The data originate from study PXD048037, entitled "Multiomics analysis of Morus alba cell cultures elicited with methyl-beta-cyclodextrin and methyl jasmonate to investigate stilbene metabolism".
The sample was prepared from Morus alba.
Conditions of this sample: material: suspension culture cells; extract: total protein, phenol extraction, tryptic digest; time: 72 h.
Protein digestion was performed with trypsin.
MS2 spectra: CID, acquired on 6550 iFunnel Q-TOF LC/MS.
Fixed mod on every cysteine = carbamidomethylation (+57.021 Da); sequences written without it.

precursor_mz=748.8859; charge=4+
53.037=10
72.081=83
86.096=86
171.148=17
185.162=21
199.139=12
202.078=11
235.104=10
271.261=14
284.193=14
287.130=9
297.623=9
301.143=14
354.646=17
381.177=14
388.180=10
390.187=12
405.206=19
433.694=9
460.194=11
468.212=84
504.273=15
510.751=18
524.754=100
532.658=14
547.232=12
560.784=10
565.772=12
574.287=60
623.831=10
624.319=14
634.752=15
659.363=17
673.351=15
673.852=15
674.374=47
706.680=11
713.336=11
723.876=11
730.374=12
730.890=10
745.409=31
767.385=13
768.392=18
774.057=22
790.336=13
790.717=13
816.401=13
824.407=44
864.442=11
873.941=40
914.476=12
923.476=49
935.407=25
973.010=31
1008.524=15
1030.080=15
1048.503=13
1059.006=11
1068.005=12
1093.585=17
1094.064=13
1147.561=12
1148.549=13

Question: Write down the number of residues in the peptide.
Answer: A total of 28 residues.

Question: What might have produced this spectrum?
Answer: SMTHHNVGALVVVNSEEDKSIAGIVTER
Estimated probability: 99%
Close rivals: n/a

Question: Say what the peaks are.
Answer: imm V = 72.081; imm L/I = 86.096; int. ALV = 284.193; y2-NH3 = 287.130; b5(2+) = 297.623; b6(2+) = 354.646; y3-NH3 = 388.180; y3 = 405.206; b9(2+) = 468.212; y4 = 504.273; b10(2+) = 524.754; b11-NH3(2+) = 565.772; b11(2+) = 574.287; b13(2+) = 673.351; b13(2+) isotope = 673.852; y6 = 674.374; y13(2+) = 723.876; b14(2+) = 730.374; y7 = 745.409; y14(2+) = 767.385; b7-NH3 = 790.336; y15(2+) = 824.407; y16(2+) = 873.941; y17-H2O(2+) = 914.476; y17(2+) = 923.476; b9 = 935.407; y18(2+) = 973.010; b10 = 1048.503; b20-H2O(2+) = 1059.006; b20(2+) = 1068.005; y21(2+) = 1093.585; b11 = 1147.561

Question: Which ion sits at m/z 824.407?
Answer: The peak at m/z 824.407 is the ion y15(2+), which here means the last 15 residues (NSEEDKSIAGIVTER), charge 2+.

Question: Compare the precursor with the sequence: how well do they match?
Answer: The m/z calculates to 748.8844, so the error is +2.0 ppm.

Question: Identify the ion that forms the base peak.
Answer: The ion b10(2+) gives the peak at m/z 524.754; it corresponds to the first 10 residues (SMTHHNVGAL), charge 2+.